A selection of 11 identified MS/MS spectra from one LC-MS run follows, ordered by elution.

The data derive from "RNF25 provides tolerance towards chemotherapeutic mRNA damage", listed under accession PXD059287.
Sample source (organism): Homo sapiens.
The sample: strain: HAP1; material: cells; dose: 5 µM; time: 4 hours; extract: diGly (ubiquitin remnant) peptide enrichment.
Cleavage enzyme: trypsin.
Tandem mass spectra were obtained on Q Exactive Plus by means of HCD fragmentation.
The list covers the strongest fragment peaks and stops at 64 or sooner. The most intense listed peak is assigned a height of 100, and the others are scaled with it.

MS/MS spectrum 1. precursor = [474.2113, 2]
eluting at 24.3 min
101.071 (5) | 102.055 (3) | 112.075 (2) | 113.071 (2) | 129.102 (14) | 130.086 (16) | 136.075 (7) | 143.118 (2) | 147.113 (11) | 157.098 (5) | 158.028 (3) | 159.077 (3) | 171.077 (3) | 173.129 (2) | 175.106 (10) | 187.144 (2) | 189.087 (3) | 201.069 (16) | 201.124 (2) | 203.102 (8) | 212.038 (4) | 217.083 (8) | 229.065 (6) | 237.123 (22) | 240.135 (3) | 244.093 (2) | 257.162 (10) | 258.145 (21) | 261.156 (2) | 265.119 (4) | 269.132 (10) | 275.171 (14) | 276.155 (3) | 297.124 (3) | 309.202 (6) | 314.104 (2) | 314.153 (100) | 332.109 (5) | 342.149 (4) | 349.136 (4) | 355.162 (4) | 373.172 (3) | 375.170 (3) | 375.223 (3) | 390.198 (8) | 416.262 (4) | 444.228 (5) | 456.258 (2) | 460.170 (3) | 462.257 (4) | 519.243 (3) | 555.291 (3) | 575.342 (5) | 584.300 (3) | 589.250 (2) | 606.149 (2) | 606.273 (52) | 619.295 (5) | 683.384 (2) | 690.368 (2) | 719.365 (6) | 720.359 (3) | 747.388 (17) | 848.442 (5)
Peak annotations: 147.113 is y1; 275.171 is y2; 390.198 is y3; 519.243 is y4; 606.273 is y5; 719.365 is y6; 342.149 is b2; 129.102 is y1-H2O; 130.086 is y1-NH3; 257.162 is y2-H2O; 258.145 is y2-NH3; 373.172 is y3-NH3; 589.250 is y5-NH3; 201.069 is a1; 314.153 is a2; 173.129 is internal IS-CO; 189.087 is internal SE-CO; 201.124 is internal IS; 217.083 is internal SE; 244.093 is internal DQ; 332.109 is internal SED; 460.170 is internal SEDQ; 101.071 is imm(Q); 102.055 is imm(E)
Proposed peptides: {"C[+125.0477]ISEDQK": "90%"}
Species: Homo sapiens
Neutral mass: 946.408 Da

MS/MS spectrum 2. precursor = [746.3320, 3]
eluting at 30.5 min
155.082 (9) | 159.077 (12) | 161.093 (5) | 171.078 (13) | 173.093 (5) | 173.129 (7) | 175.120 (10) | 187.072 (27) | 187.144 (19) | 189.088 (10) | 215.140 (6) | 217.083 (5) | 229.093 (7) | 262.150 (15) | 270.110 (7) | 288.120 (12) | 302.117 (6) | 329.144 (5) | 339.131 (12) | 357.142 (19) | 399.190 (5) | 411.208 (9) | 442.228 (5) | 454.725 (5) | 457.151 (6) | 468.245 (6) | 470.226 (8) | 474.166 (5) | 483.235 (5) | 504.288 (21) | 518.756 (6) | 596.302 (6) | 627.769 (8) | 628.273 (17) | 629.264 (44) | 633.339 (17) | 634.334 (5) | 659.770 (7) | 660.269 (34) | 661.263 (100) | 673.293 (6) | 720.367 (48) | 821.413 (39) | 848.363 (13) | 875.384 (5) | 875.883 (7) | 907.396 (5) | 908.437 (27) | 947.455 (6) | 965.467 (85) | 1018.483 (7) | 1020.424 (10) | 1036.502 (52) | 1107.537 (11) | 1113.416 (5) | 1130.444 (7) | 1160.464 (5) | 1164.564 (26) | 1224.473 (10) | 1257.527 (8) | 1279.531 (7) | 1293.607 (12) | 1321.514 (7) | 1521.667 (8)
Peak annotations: 175.120 is y1; 262.150 is y2; 504.288 is y3; 633.339 is y4; 720.367 is y5; 821.413 is y6; 411.208 is y6(2+); 908.437 is y7; 454.725 is y7(2+); 965.467 is y8; 483.235 is y8(2+); 1036.502 is y9; 518.756 is y9(2+); 1107.537 is y10; 1164.564 is y11; 1293.607 is y12; 1521.667 is y13; 875.384 is y15(2+); 187.072 is b2; 288.120 is b3; 1130.444 is b10; 947.455 is y8-H2O; 1018.483 is y9-H2O; 270.110 is b3-H2O; 357.142 is b4-H2O; 470.226 is b5-H2O; 1113.416 is b10-NH3; 159.077 is a2; 161.093 is internal TS-CO; 171.078 is internal TS-H2O; 189.088 is internal TS; 217.083 is internal DT; 229.093 is internal NN; 329.144 is internal EGAA; 457.151 is internal NNC[+125.0477]; 875.883 is y15(2+)+i
Proposed peptides: {"ADTSLNNC[+125.0477]EGAAGSTSEK[+114.0429]SR": "90%"}
Species: Homo sapiens
Neutral mass: 2235.974 Da

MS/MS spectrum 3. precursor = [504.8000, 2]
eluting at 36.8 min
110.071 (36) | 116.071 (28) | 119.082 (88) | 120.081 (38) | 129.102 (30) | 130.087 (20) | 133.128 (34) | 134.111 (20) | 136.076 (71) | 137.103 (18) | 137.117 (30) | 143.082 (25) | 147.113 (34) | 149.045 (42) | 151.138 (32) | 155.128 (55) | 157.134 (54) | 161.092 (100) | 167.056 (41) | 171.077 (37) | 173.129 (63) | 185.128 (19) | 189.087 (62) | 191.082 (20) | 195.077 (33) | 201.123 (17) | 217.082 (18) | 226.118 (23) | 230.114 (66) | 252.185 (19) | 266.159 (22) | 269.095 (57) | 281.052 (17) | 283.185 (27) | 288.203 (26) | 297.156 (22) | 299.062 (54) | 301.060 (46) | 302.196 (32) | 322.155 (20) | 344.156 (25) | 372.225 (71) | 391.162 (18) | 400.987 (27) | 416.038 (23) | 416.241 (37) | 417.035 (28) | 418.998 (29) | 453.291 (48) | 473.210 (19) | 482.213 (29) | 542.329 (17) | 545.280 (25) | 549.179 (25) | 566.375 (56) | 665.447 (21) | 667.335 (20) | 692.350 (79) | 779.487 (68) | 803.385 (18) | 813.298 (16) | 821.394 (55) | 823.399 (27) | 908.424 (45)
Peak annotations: 147.113 is y1; 372.225 is y3; 542.329 is y5; 129.102 is y1-H2O; 130.087 is y1-NH3
Proposed peptides: {"[Gln->pyro-Glu]-QK[GG]LGIPQK": "90%"}
Intensity explained: 7%
Backbone bonds with an ion: 3 of 7
Species: Homo sapiens
Neutral mass: 1007.585 Da

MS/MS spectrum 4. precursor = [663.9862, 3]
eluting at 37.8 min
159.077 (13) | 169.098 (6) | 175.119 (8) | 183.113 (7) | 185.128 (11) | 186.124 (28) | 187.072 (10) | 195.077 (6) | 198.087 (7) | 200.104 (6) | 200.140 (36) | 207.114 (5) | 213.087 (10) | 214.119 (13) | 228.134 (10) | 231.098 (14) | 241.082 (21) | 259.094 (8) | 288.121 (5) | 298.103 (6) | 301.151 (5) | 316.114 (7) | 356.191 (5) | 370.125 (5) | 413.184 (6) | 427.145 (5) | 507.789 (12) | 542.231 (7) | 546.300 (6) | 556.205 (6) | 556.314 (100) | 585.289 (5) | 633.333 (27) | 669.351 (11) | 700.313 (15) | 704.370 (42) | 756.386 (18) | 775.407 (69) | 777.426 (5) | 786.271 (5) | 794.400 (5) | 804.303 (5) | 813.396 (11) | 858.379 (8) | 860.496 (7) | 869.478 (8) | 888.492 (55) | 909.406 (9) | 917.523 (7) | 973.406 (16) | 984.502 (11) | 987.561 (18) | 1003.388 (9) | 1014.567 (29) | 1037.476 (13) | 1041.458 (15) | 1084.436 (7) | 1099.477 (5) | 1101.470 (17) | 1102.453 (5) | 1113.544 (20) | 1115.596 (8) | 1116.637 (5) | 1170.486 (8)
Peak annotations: 175.119 is y1; 546.300 is y3; 633.333 is y4; 704.370 is y5; 775.407 is y6; 888.492 is y7; 987.561 is y8; 259.094 is b2; 1003.388 is b9; 1102.453 is b10; 241.082 is b2-H2O; 370.125 is b3-H2O; 427.145 is b4-H2O; 1084.436 is b10-H2O; 231.098 is a2; 298.103 is internal EEG-H2O; 301.151 is internal TAQ; 316.114 is internal EEG
Proposed peptides: {"EEEGEETAQVLAASK[GG]ER": "99%"}
Intensity explained: 36%
Backbone bonds with an ion: 8 of 16
Species: Homo sapiens
Neutral mass: 1988.937 Da

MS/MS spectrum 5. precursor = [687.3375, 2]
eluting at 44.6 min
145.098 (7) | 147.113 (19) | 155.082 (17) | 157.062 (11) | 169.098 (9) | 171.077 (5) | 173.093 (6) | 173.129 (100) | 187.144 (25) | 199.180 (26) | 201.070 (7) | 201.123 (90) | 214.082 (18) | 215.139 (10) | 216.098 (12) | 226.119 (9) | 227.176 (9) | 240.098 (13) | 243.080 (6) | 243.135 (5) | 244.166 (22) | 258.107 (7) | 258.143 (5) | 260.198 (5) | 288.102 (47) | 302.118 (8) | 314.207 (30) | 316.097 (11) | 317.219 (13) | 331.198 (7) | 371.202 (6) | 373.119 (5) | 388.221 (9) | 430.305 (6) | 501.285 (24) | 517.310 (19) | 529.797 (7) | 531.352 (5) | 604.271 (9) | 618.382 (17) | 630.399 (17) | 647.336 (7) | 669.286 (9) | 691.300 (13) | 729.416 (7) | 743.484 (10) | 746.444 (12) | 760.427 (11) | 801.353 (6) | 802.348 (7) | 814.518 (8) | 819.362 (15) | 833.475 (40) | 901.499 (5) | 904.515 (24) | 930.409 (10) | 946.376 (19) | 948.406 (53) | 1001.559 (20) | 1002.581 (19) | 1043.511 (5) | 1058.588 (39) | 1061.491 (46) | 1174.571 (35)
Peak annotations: 147.113 is y1; 260.198 is y2; 317.219 is y3; 430.305 is y4; 531.352 is y5; 618.382 is y6; 746.444 is y7; 833.475 is y8; 904.515 is y9; 1001.559 is y10; 501.285 is y10(2+); 1058.588 is y11; 529.797 is y11(2+); 316.097 is b2; 373.119 is b3; 729.416 is y7-NH3; 288.102 is a2; 226.119 is internal GPA
Proposed peptides: {"SC[+125.0477]GPASQSTLGLK": "90%"}
Species: Homo sapiens
Neutral mass: 1372.660 Da

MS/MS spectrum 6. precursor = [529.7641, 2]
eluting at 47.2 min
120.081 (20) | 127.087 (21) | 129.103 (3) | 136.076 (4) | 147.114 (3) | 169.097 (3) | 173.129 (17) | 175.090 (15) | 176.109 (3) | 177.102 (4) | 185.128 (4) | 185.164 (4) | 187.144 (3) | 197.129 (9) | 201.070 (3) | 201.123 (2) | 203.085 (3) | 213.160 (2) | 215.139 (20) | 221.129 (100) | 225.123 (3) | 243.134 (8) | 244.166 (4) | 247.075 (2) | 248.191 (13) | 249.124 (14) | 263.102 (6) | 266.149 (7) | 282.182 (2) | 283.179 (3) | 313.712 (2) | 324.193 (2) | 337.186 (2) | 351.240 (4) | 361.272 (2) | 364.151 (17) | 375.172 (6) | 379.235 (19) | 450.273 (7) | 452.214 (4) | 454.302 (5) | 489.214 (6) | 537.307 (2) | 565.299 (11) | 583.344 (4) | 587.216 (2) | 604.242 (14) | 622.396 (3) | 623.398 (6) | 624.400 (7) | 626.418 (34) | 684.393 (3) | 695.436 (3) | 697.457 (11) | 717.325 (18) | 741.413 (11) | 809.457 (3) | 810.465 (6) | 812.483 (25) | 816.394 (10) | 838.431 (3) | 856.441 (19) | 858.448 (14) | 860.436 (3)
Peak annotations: 147.114 is y1; 375.172 is y2; 489.214 is y3; 604.242 is y4; 717.325 is y5; 816.394 is y6; 243.134 is b2; 129.103 is y1-H2O; 587.216 is y4-NH3; 225.123 is b2-H2O; 324.193 is b3-H2O; 215.139 is a2
Proposed peptides: {"ELVLDNC[+125.0477]K": "90%"}
Species: Homo sapiens
Neutral mass: 1057.514 Da

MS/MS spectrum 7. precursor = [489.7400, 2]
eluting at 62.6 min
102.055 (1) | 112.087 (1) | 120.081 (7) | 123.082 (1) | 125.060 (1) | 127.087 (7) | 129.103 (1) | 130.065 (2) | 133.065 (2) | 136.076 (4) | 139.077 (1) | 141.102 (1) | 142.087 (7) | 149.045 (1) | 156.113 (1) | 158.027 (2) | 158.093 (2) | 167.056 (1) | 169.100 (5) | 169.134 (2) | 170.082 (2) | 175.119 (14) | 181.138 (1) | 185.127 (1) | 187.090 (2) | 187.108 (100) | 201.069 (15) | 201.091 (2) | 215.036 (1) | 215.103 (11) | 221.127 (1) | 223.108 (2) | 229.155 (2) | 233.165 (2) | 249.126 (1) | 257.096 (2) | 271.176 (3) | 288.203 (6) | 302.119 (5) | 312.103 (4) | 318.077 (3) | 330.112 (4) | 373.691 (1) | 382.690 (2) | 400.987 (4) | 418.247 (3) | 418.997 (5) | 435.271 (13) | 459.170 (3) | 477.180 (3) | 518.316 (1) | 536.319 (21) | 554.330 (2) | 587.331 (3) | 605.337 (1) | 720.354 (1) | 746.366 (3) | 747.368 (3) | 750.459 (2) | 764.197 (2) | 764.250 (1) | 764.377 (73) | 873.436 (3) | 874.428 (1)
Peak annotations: 175.119 is y1; 288.203 is y2; 435.271 is y3; 536.319 is y4; 764.377 is y5; 382.690 is y5(2+); 215.103 is b2; 158.093 is y1-NH3; 271.176 is y2-NH3; 418.247 is y3-NH3; 746.366 is y5-H2O; 187.108 is a2; 221.127 is internal TF-CO; 249.126 is internal TF; 302.119 is internal C[+125.0477]T-CO; 312.103 is internal C[+125.0477]T-H2O; 330.112 is internal C[+125.0477]T; 459.170 is internal C[+125.0477]TF-H2O; 477.180 is internal C[+125.0477]TF; 112.087 is imm(R-NH3); 120.081 is imm(F)
Proposed peptides: {"DVC[+125.0477]TFLR": "90%"}
Species: Homo sapiens
Neutral mass: 977.465 Da

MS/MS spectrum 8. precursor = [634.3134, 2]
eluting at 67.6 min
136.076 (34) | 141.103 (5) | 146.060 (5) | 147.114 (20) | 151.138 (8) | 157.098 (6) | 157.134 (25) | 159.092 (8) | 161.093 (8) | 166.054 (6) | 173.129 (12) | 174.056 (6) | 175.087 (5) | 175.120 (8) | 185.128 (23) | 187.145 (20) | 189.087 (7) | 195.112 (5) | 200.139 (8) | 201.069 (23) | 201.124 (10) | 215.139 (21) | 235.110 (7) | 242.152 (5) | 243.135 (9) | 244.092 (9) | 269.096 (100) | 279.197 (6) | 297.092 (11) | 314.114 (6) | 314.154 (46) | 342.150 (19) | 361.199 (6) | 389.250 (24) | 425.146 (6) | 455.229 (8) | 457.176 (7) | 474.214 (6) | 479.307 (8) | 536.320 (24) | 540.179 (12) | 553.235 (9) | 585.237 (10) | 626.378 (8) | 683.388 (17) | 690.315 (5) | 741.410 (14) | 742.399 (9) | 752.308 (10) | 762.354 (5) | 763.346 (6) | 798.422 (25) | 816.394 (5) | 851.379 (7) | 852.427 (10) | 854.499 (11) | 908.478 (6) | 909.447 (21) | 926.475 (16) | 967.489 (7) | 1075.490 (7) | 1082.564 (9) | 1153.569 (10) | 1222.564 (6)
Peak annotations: 147.114 is y1; 389.250 is y2; 536.320 is y3; 683.388 is y4; 798.422 is y5; 926.475 is y6; 342.150 is b2; 585.237 is b4; 908.478 is y6-H2O; 909.447 is y6-NH3; 455.229 is y6-NH3(2+); 201.069 is a1; 314.154 is a2
Proposed peptides: {"C[+125.0477]IQDFFK[+114.0429]K": "90%"}
Species: Homo sapiens
Neutral mass: 1266.612 Da

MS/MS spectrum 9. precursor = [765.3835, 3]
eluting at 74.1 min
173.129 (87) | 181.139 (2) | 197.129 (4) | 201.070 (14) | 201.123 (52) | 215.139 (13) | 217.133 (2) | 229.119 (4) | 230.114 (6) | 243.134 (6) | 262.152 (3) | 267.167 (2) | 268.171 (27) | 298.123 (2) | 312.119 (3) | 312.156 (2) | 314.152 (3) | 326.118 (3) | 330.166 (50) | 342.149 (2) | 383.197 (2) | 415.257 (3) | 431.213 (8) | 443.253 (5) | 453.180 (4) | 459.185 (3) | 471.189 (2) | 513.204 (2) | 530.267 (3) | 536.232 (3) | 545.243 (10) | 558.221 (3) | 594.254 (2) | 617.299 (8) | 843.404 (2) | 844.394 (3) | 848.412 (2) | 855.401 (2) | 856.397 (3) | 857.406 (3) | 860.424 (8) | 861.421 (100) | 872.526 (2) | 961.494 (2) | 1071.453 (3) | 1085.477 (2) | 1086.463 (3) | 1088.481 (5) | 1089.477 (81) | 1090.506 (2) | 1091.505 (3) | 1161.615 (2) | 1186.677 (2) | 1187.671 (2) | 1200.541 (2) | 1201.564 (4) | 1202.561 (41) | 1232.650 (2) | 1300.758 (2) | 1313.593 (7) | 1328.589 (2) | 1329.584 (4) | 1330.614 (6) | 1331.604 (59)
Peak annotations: 848.412 is y6; 961.494 is y7; 1161.615 is y9; 1232.650 is y10; 312.119 is b3; 459.185 is b4
Proposed peptides: {"[Gln->pyro-Glu]-QAEFFLSQQASLLKNDETK[GG]": "90%"}
Intensity explained: 2%
Backbone bonds with an ion: 6 of 18
Species: Homo sapiens
Neutral mass: 2293.129 Da

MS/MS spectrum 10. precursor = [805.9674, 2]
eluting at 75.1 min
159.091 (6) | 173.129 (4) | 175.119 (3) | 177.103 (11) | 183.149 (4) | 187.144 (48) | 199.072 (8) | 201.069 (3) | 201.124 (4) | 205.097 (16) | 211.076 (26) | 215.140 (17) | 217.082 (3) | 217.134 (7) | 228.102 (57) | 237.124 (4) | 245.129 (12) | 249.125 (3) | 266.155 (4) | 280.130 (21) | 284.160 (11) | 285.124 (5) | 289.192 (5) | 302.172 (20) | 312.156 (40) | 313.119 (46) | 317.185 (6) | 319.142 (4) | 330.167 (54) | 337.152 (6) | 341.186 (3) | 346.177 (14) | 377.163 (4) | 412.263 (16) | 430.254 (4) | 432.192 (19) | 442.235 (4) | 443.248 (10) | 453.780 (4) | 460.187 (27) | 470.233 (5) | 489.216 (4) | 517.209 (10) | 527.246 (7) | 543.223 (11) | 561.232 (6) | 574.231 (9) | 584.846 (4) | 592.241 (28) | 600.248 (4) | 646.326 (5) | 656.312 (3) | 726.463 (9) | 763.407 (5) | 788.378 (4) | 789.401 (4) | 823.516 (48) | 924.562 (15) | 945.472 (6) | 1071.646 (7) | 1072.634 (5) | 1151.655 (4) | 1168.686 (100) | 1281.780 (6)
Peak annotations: 175.119 is y1; 726.463 is y5; 823.516 is y6; 412.263 is y6(2+); 924.562 is y7; 1071.646 is y8; 1168.686 is y9; 584.846 is y9(2+); 1281.780 is y10; 217.082 is b2; 330.167 is b3; 443.248 is b4; 453.780 is y7-H2O(2+); 1151.655 is y9-NH3; 199.072 is b2-H2O; 312.156 is b3-H2O; 302.172 is a3; 173.129 is internal SI-CO; 201.124 is internal SI; 217.134 is internal PF-CO; 245.129 is internal PF; 249.125 is internal FT; 346.177 is internal PFT
Proposed peptides: {"[Acetyl]-SSILPFTPPIVK[GG]R": "99%"}
Intensity explained: 45%
Backbone bonds with an ion: 8 of 12
Species: Homo sapiens
Neutral mass: 1609.920 Da

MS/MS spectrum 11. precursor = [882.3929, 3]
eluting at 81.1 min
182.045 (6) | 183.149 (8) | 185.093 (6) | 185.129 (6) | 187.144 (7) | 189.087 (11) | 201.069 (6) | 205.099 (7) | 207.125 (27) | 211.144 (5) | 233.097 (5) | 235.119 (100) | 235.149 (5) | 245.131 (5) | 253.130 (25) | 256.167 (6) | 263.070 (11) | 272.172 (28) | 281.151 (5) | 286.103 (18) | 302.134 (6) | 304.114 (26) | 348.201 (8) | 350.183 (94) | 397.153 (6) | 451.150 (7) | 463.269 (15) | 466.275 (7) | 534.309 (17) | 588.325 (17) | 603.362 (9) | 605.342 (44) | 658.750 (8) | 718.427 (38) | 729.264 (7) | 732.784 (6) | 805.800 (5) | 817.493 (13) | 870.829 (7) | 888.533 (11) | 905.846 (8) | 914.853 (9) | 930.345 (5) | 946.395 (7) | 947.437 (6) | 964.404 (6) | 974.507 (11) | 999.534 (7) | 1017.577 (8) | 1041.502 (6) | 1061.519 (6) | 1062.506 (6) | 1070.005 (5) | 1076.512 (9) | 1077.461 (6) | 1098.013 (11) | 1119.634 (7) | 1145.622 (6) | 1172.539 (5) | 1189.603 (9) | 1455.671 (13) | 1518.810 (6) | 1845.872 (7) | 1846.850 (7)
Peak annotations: 253.130 is y2; 350.183 is y3; 463.269 is y4; 534.309 is y5; 605.342 is y6; 718.427 is y7; 817.493 is y8; 888.533 is y9; 1017.577 is y10; 1098.013 is y20(2+); 189.087 is b2; 304.114 is b3; 451.150 is b4; 914.853 is b16(2+); 235.119 is y2-H2O; 286.103 is b3-H2O; 805.800 is b14-H2O(2+); 905.846 is b16-H2O(2+); 183.149 is internal LP-CO; 185.129 is internal IA; 211.144 is internal LP; 256.167 is internal IAA; 263.070 is internal DM[+15.9949]; 302.134 is internal TEA; 348.201 is internal LPH
Proposed peptides: {"TSDM[+15.9949]GGYATC[+125.0477]HDFTEAVIAALPHP": "90%"}
Species: Homo sapiens
Neutral mass: 2644.157 Da